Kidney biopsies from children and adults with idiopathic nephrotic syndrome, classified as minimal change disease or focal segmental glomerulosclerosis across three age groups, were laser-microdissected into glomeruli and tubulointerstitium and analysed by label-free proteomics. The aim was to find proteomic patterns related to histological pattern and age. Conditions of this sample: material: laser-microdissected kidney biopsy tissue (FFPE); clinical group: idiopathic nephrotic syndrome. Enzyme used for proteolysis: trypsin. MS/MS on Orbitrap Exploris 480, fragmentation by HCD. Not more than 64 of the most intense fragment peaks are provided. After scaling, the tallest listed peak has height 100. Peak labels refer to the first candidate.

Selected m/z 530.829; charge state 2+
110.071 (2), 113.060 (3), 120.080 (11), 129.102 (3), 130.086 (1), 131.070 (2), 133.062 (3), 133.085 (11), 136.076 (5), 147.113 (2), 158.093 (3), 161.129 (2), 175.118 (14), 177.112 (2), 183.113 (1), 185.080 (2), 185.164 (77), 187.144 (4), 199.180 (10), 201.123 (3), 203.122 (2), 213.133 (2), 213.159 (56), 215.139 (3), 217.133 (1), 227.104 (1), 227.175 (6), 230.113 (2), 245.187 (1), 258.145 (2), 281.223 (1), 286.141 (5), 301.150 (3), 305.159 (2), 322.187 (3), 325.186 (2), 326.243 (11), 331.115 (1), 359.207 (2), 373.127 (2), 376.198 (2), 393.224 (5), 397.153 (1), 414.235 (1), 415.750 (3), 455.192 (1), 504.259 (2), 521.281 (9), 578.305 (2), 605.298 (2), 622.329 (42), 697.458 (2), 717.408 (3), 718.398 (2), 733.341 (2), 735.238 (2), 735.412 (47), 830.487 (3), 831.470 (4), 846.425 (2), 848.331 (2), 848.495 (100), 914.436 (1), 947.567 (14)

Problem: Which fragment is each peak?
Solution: {"y1": 175.118, "y2": 322.187, "y3": 393.224, "y4": 521.281, "y5": 622.329, "y6": 735.412, "y7": 848.495, "y8": 947.567, "b2": 213.159, "b3": 326.243, "y1-NH3": 158.093, "y2-NH3": 305.159, "y3-NH3": 376.198, "y4-NH3": 504.259, "y5-NH3": 605.298, "y6-H2O": 717.408, "y6-H2O++": 359.207, "y7-H2O": 830.487, "y7-NH3": 831.470, "y7-H2O++": 415.750, "a2": 185.164, "int. LT-CO": 187.144, "int. LL-CO": 199.180, "int. LT": 215.139, "int. LL": 227.175, "int. TQ": 230.113, "int. TQA": 301.150, "int. LTQA": 414.235, "F immonium": 120.080}

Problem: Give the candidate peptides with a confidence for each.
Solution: IVLLTQAFR (prob. 0.99)

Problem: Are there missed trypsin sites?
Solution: Count: 0.

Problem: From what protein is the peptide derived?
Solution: Glutaminase kidney isoform, mitochondrial (GLS, O94925), residues 208 to 216 (not unique: other genes encoding it, 1).

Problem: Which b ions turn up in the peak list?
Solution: b2 and b3.

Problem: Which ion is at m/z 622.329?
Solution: m/z 622.329: y5, the last 5 residues (TQAFR), charge 1+.